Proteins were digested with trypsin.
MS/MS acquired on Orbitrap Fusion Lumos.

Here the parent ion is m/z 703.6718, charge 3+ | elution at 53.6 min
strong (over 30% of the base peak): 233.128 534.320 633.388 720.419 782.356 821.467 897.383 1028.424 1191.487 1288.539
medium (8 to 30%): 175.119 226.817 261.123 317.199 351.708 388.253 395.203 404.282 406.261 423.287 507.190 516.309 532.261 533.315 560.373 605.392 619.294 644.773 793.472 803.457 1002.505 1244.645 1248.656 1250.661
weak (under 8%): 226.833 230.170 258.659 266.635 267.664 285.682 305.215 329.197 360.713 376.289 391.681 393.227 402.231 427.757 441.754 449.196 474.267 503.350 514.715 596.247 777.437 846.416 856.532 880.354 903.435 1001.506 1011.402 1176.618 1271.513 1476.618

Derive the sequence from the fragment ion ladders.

The precursor has m/z 703.6718 and charge 3+, which gives a neutral mass of 2107.994 Da.

In the y series, reading runs from the C-terminus and begins at water plus a proton (19.018):
y1 175.119: +156.101 = R
y3 395.203: +220.084 = a mass that would fit G + Y
y4 532.261: +137.058 = H
y5 619.294: +87.033 = S
y6 782.356: +163.062 = Y
y7 897.383: +115.027 = D
y8 1028.424: +131.041 = M
y9 1191.487: +163.063 = Y
y10 1288.539: +97.052 = P
y12 1476.618: +188.079 = a mass that would fit G + M, or S + T
MH+ exceeds the last y ion by 632.38, corresponding to a stretch that the mass alone does not identify

b fragments, read from the N-terminus, starting with one proton (1.007):
b1 406.261: +405.254 = T with the terminal +304.21
b2 534.320: +128.059 = Q
b3 633.388: +99.068 = V
b4 720.419: +87.031 = S
b5 821.467: +101.048 = T

Sequence with mass gaps: [TMTpro]-TQVSTPYMDYSH[220.084 Da]R.

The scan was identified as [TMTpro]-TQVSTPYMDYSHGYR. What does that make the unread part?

220.084: GY, 220.085 by calculation
Its calculated mass is 2107.996 Da, and the precursor gives 2107.994.

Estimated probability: 99%
Fragment annotation: 175.119 y1; 233.128 int PY-CO; 261.123 int PY; 266.635 y4++; 305.215 tag ion; 391.681 y6++; 395.203 y3; 406.261 b1; 449.196 y7++; 507.190 int PYMD; 514.715 y8++; 516.309 b2-H2O; 532.261 y4; 534.320 b2; 596.247 y9++; 605.392 a3; 619.294 y5; 633.388 b3; 644.773 y10++; 720.419 b4; 782.356 y6; 793.472 a5; 803.457 b5-H2O; 821.467 b5; 880.354 y7-NH3; 897.383 y7; 1011.402 y8-NH3; 1028.424 y8; 1191.487 y9; 1271.513 y10-NH3; 1288.539 y10; 1476.618 y12